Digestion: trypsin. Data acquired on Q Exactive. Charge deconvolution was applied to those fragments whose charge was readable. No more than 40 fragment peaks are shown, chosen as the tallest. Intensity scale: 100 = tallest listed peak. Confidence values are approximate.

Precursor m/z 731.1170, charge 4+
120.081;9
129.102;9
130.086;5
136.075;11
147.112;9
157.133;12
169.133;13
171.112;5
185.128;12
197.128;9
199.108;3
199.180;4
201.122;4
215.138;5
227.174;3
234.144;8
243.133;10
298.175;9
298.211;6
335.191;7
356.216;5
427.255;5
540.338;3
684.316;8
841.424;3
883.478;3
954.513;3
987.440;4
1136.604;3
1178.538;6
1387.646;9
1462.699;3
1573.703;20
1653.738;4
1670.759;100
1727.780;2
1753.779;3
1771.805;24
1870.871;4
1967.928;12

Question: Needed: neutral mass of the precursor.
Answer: 2920.439 Da, where the mass equals 4 times (m/z − 1.00728).

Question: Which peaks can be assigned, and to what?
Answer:
y1 +K	147.112
y2 +S	234.144
y3 +T	335.191
y6 +GYE	684.316
y12	1387.646
y14 +GE	1573.703
y15 +P	1670.759
y16 +T	1771.805
y17 +V	1870.871
y18 +P	1967.928
b2 +AL	185.128
b3 +L	298.211
b4 +E	427.255
b5 +L	540.338
b8 +LDD	883.478
b9 +A	954.513
y1-H2O	129.102
y1-NH3	130.086
y15-NH3	1653.738
a2	157.133
internal-PV-CO	169.133
internal-TP-CO	171.112
internal-PV	197.128
internal-TP	199.108
internal-LL-CO	199.180
internal-VT	201.122
internal-LE-CO	215.138
internal-LL	227.174
internal-LE	243.133
internal-PVT	298.175
internal-LLE	356.216
imm(Y)	136.075

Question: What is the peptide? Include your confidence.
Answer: ALLELLDDAPVTPGETRPAYDGYETSK (prob. 99%)

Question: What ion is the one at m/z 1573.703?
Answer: The ion y14 gives the peak at m/z 1573.703; it corresponds to the last 14 residues (GETRPAYDGYETSK), charge 1+.

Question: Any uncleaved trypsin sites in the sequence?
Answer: Count: 0.

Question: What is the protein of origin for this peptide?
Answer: Lipid-binding protein (DASC09_013650, A0AAV5QI27, Saccharomycopsis crataegensis), residues 222 to 248.